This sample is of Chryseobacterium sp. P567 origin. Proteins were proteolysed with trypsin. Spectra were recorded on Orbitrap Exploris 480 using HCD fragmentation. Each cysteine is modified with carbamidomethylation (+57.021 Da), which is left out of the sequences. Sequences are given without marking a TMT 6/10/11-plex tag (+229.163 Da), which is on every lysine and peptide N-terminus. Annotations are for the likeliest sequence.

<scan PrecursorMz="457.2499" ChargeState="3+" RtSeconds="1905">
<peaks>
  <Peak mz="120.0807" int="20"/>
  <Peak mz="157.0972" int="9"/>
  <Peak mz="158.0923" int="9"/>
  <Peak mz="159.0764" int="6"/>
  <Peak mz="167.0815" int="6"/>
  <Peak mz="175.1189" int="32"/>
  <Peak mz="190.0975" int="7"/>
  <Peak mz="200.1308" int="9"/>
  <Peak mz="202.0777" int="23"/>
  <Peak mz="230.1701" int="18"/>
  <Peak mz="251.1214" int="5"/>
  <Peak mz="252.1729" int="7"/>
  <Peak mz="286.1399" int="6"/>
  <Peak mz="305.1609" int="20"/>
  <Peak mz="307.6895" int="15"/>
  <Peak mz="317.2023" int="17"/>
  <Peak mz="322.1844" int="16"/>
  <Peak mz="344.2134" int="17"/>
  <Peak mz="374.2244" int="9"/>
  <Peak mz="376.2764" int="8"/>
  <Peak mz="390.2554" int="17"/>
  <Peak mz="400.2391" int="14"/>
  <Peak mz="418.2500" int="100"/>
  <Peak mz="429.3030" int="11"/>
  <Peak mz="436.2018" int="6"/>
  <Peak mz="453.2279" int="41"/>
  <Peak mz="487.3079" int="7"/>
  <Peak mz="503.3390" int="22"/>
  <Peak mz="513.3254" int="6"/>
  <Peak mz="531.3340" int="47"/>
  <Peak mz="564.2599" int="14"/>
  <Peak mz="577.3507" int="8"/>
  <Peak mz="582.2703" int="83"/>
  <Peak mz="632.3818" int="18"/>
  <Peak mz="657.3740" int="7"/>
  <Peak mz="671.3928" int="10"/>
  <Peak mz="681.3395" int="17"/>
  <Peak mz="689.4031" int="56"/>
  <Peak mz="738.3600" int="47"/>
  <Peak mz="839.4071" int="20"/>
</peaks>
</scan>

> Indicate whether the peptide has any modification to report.
No, there is none to report.

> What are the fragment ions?
175.12 [y1 +R]; 322.18 [y2 +F]; 453.23 [y3 +M]; 582.27 [y4 +E]; 681.34 [y5 +V]; 738.36 [y6 +G]; 839.41 [y7 +T]; 317.20 [b1 +S]; 418.25 [b2 +T]; 531.33 [b3 +I]; 632.38 [b4 +T]; 689.40 [b5 +G]; 158.09 [y1-NH3]; 305.16 [y2-NH3]; 436.20 [y3-NH3]; 564.26 [y4-H2O]; 400.24 [b2-H2O]; 513.33 [b3-H2O]; 671.39 [b5-H2O]; 390.26 [a2]; 503.34 [a3]; 157.10 [int GV]; 159.08 [int TG]; 286.14 [int GVE]; 120.08 [imm(F)]; 230.17 [intact tag]

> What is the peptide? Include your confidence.
1) STITGVEMFR [99%]

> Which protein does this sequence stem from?
Elongation factor Tu (tuf, A0A1Z3W546, Chryseobacterium indologenes), residues 263 to 272; number of other genes with the same peptide: 1.

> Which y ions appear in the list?
y1, y2, y3, y4, y5, y6 and y7.